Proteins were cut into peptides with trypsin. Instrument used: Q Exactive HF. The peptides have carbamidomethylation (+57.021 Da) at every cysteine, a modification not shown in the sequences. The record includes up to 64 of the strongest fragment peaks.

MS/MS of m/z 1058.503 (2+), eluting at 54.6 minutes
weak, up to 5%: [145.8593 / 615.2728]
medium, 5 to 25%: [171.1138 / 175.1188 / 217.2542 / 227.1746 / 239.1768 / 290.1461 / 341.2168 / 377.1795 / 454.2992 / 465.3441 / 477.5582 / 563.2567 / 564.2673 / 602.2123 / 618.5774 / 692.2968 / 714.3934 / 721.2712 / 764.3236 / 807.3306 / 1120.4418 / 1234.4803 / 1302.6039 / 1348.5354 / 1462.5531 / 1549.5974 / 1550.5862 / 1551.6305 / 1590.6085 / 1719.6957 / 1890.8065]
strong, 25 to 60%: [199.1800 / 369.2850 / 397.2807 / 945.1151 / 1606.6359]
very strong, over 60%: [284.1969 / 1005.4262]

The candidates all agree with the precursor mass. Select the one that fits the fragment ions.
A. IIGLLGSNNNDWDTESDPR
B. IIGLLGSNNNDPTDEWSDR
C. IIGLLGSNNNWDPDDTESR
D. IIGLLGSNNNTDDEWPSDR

(B)

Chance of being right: 99%
Explained peaks: 175.1188 y1, 290.1461 y2, 377.1795 y3, 563.2567 y4, 692.2968 y5, 807.3306 y6, 1005.4262 y8, 1120.4418 y9, 1234.4803 y10, 1348.5354 y11, 1549.5974 y13, 1606.6359 y14, 1719.6957 y15, 227.1746 b2, 284.1969 b3, 397.2807 b4, 199.1800 a2, 369.2850 a4, 171.1138 int IG, 341.2168 int GLLG